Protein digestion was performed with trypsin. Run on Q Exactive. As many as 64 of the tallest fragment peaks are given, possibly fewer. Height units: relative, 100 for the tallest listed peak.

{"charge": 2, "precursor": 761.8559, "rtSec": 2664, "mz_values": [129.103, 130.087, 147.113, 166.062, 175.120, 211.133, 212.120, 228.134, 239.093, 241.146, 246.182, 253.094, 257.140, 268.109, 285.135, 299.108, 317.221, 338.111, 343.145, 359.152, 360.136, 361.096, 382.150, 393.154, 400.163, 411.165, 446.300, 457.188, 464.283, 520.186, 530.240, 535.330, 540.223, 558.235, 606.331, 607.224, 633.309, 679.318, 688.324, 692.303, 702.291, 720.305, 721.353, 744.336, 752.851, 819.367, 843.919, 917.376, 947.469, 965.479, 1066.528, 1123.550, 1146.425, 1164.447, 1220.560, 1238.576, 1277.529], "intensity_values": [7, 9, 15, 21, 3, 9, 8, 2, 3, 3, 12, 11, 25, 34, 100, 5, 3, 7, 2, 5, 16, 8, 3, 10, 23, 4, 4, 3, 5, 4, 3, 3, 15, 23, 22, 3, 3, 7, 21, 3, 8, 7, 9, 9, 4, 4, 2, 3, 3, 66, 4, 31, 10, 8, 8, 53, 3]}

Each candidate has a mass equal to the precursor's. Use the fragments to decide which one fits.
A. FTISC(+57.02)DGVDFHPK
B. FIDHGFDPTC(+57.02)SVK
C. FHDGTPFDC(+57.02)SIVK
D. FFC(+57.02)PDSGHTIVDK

Answer: C

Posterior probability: 99%
Ion assignments: y1-H2O (129.103), y1-NH3 (130.087), y1 (147.113), y2 (246.182), HD internal (253.094), a2 (257.140), b2 (285.135), b3-H2O (382.150), b3 (400.163), HDGT internal (411.165), y4 (446.300), b4 (457.188), PFDC(+57.02) internal (520.186), a5 (530.240), b5-H2O (540.223), b5 (558.235), y5 (606.331), PFDC(+57.02)S internal (607.224), y12-H2O^2 (679.318), y12^2 (688.324), PFDC(+57.02)SI internal (720.305), y6 (721.353), precursor-H2O^2 (752.851), b8 (917.376), y8-H2O (947.469), y8 (965.479), y9 (1066.528), y10 (1123.550), b10-H2O (1146.425), b10 (1164.447), y11-H2O (1220.560), y11 (1238.576), b11 (1277.529)